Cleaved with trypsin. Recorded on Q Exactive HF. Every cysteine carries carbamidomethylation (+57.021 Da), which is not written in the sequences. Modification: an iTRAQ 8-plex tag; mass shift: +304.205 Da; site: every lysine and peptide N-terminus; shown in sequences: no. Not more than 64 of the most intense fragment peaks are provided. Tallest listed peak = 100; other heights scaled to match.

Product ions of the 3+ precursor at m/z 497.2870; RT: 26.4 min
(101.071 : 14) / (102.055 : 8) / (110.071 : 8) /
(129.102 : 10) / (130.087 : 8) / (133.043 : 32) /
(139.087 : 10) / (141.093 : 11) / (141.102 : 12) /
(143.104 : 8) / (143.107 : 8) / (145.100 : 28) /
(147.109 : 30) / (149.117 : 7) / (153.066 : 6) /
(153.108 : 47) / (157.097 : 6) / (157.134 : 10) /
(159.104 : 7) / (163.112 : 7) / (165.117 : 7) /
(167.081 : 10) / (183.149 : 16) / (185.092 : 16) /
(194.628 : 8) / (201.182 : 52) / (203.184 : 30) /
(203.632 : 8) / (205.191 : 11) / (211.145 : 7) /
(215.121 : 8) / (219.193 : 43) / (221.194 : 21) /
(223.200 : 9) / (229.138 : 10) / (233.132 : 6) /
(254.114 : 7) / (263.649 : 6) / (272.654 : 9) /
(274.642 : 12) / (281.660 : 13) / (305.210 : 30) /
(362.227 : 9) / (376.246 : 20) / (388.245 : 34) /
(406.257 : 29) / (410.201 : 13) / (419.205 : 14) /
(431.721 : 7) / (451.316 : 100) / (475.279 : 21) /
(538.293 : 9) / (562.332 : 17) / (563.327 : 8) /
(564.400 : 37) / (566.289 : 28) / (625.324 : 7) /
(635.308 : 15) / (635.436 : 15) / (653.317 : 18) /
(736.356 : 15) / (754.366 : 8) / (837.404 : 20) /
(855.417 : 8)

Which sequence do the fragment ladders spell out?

With m/z 497.2870 and charge 3+, the precursor has a neutral mass of 1488.839 Da.

y-ion series, C-terminus onward, starting at 19.018 (water plus a proton):
y1 451.316: +432.298 = K(+304.21)
y2 564.400: +113.084 = L/I
y3 635.436: +71.036 = A
Taking the last y ion from MH+ leaves 854.41 = a gap of unknown composition

b ladder from the N-terminus, baseline proton = 1.007:
b1 406.257: +405.250 = T with the terminal +304.21
b2 566.289: +160.032 = C(+57.02)
b3 653.317: +87.028 = S
b4 754.366: +101.049 = T
b5 855.417: +101.051 = T
Delta (MH+ - H2O - last b): 616.42 = a gap of unknown composition

It matches TCSTTALK, which is 1488.843 Da by calculation. Note that the steps do not separate L from I.

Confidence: 99%
Labelled peaks: 133.043 = imm(C(cam)), 305.210 = whole tag, 406.257 = b1, 451.316 = y1, 538.293 = a2, 564.400 = y2, 566.289 = b2, 625.324 = a3, 635.308 = b3-H2O, 635.436 = y3, 653.317 = b3, 736.356 = b4-H2O, 754.366 = b4, 837.404 = b5-H2O, 855.417 = b5